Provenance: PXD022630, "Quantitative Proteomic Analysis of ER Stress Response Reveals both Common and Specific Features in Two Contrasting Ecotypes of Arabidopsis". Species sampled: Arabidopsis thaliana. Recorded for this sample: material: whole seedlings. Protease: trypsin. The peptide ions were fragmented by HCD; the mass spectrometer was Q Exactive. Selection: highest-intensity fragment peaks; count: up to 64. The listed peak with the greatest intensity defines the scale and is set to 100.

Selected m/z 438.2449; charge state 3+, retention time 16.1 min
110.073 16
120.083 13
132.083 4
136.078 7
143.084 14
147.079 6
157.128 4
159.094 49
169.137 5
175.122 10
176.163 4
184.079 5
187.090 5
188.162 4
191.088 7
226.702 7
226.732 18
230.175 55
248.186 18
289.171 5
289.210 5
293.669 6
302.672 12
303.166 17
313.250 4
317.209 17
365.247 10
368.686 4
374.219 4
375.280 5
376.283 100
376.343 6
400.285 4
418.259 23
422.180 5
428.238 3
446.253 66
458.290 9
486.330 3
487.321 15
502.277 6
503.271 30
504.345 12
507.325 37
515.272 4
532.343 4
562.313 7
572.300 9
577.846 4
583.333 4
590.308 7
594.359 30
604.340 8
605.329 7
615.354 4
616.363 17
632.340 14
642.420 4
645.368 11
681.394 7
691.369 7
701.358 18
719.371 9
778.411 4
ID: [+229.1629]-SEWSSMK[+229.1629]
Confidence: almost certain, 99%
Mods: a TMT 6/10/11-plex tag on the N-terminus and a TMT 6/10/11-plex tag on K7; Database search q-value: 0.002; Source protein: Inosine-5'-monophosphate dehydrogenase 2 (At1g16350, Q9SA34); Position in protein: 148-154; Protein's organism: Arabidopsis thaliana; Neutral mass: 1311.713 Da
Fragment matches: 376.283: y_1; 507.325: y_2; 594.359: y_3; 681.394: y_4; 317.209: b_1; 446.253: b_2; 632.340: b_3; 719.371: b_4; 289.171: y_3-NH3^2+; 428.238: b_2-H2O; 701.358: b_4-H2O; 289.210: a_1; 418.259: a_2; 604.340: a_3; 691.369: a_4; 159.094: immonium W; 230.175: intact tag